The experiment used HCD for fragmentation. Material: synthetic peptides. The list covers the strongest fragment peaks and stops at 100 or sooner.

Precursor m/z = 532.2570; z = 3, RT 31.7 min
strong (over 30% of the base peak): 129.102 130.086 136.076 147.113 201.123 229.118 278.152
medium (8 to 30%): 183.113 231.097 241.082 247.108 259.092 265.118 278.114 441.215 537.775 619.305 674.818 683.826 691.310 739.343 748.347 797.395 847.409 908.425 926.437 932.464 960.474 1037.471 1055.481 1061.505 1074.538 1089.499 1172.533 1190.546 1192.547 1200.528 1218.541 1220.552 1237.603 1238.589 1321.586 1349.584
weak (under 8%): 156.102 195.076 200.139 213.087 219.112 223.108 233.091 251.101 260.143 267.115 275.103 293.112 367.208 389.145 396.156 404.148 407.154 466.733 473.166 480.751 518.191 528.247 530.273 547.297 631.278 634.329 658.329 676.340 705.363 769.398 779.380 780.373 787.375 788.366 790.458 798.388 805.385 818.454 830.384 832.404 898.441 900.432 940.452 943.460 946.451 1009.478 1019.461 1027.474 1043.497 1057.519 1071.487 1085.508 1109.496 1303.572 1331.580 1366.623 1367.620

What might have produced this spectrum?
1. VEEYNLRYSYMK [0.99]

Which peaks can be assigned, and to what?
{"y1-H2O": 129.102, "y1-NH3": 130.086, "immonium Y": 136.076, "y1": 147.113, "a2": 201.123, "YS-CO internal": 223.108, "b2": 229.118, "EE-CO internal": 231.097, "YS-H2O internal": 233.091, "EE-H2O internal": 241.082, "YS internal": 251.101, "EE internal": 259.092, "y2-H2O": 260.143, "EY-CO internal": 265.118, "EY-H2O internal": 275.103, "YN internal": 278.114, "y2": 278.152, "EY internal": 293.112, "EYN-H2O internal": 389.145, "EYN internal": 407.154, "y3": 441.215, "y7++": 480.751, "y4": 528.247, "y8++": 537.775, "YNLR internal": 547.297, "y9++": 619.305, "y10-H2O++": 674.818, "y10++": 683.826, "y5": 691.310, "y11-H2O++": 739.343, "b6": 748.347, "y6-NH3": 830.384, "y6": 847.409, "y7-NH3": 943.460, "y8-NH3": 1057.519, "y8": 1074.538, "y9": 1237.603}

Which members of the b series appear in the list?
b2 and b6.

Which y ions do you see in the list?
y1, y2, y3, y4, y5, y6, y7, y8, y9 and y10.

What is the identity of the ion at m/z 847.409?
For m/z 847.409, the assignment is y6: the last 6 residues (RYSYMK), charge 1+.